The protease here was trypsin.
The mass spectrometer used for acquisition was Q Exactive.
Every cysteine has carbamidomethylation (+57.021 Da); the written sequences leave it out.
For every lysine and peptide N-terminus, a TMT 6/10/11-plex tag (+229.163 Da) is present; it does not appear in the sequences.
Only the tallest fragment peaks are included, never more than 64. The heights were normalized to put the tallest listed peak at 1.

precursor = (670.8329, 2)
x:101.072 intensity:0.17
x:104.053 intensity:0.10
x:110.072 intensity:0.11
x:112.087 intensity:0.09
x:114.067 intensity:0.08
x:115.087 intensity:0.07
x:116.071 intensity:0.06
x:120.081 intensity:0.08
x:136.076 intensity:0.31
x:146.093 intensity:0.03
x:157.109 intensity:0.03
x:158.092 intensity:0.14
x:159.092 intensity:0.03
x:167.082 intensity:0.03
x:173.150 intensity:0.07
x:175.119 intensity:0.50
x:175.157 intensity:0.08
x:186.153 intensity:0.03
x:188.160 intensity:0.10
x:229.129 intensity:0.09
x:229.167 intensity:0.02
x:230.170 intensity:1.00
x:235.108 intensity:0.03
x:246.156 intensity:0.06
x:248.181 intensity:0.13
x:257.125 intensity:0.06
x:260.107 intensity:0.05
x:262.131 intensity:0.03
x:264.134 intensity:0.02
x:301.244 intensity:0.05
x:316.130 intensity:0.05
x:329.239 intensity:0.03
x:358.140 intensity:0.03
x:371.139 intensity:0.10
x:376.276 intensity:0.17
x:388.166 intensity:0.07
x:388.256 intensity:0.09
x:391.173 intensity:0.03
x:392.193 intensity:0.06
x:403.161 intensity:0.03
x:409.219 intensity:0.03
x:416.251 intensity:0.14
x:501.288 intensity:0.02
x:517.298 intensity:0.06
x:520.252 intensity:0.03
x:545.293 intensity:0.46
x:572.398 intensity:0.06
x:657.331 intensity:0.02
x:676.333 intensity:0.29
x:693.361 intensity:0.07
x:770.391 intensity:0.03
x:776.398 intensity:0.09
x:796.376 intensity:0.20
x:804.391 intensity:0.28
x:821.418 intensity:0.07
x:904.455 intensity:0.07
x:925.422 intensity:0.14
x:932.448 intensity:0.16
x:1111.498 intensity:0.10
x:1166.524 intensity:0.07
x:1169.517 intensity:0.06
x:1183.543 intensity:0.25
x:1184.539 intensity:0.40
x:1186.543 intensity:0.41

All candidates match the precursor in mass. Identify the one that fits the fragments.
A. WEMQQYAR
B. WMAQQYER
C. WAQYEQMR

A: WEMQQYAR.

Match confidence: very strong, 99%
Labelled peaks:
101.07,immonium Q
104.05,immonium M
112.09,immonium R-17
136.08,immonium Y
157.11,y1-18
158.09,y1-17
159.09,immonium W
175.12,y1
229.13,y2-17
230.17,whole tag
235.11,int(YA)
246.16,y2
257.13,int(QQ)
260.11,int(MQ)
388.17,int(MQQ)
388.26,a1
392.19,y3-17
409.22,y3
416.25,b1
517.30,a2
520.25,y4-17
545.29,b2
676.33,b3
776.40,a4
796.38,y6
804.39,b4
904.46,a5
925.42,y7
932.45,b5